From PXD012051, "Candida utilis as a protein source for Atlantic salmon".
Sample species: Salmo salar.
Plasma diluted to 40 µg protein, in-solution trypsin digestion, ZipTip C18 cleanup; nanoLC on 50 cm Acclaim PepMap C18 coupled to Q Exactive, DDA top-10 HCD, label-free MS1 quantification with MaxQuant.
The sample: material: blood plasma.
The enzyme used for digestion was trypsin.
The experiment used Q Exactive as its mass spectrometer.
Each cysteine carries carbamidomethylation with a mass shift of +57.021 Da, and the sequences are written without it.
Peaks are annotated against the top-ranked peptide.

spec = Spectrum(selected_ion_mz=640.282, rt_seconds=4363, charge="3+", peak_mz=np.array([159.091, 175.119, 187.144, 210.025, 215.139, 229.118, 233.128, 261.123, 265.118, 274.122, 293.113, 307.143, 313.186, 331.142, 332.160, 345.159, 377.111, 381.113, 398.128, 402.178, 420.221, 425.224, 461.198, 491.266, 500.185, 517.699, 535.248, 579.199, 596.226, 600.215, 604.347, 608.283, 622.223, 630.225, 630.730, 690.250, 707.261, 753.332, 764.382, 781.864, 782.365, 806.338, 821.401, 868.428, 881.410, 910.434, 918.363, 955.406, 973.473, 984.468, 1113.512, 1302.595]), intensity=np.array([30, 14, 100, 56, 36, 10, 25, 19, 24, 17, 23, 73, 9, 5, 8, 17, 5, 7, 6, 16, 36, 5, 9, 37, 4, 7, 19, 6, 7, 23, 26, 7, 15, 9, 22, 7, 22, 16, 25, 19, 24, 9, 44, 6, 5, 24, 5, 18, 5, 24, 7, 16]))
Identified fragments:
  307.143 y2 +CK
  420.221 y3 +I
  491.266 y4 +A
  604.347 y5 +L
  764.382 y6 +C
  821.401 y7 +G
  984.468 y8 +Y
  1113.512 y9 +E
  293.113 b2 +YE
  579.199 b5 +NGD
  707.261 b6 +Q
  806.338 b7 +V
  690.250 b6-NH3
  918.363 b8-NH3
  265.118 a2
  331.142 internal-GCL
  345.159 internal-CLA
  402.178 internal-GCLA
Match: YENGDQVEYGCLAICK
Probability: 99%
Could also be: -
Elemental formula: C81H123N21O29S2 | Explained intensity: 40% | Bond coverage: 11 of 15 | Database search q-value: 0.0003 | Source protein: Coagulation factor XIII B chain isoform X1 (LOC106560552, A0ABM3CBD8) | Location: 60-75 | Precursor neutral mass: 1917.824 Da | Order not shown by the fragments: Y1-E2, N3-D5, C15-K16